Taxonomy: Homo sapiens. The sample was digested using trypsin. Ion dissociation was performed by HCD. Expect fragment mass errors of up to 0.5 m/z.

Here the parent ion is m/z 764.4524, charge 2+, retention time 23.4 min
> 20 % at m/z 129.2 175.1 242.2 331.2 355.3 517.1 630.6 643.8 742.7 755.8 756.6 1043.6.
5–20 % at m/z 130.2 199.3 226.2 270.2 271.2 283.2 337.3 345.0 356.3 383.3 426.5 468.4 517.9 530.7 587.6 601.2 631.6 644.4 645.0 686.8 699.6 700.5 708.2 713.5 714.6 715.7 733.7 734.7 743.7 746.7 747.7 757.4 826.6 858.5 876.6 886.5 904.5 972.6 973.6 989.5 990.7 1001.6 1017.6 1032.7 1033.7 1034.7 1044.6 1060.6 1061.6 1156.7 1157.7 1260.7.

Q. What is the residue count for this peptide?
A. Residue count: 13.

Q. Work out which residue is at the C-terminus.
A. Arginine, i.e. R.

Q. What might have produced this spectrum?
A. LKLIANNTTVERR (prob. 99%)

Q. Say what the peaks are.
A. {"y1": 175.1, "b2": 242.2, "y2": 331.2, "b3-H2O": 337.3, "b3": 355.3, "b3 isotope": 356.3, "b4": 468.4, "y9 2+": 530.7, "y10 2+": 587.6, "y12 2+": 708.2, "p-H2O 2+": 755.8, "y7-NH3": 858.5, "y8-NH3": 972.6, "y8-NH3 isotope": 973.6, "y8": 989.5, "y8 isotope": 990.7, "y9-NH3": 1043.6, "y9-NH3 isotope": 1044.6, "y9": 1060.6, "y9 isotope": 1061.6, "y10-NH3": 1156.7, "y10-NH3 isotope": 1157.7}

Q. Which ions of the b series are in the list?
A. b2, b3 and b4.

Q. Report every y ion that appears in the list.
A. y1, y2, y8, y9, y10 and y12.

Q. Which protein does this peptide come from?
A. Actin-like protein 6A (ACTL6A, O96019), residues 378 to 390.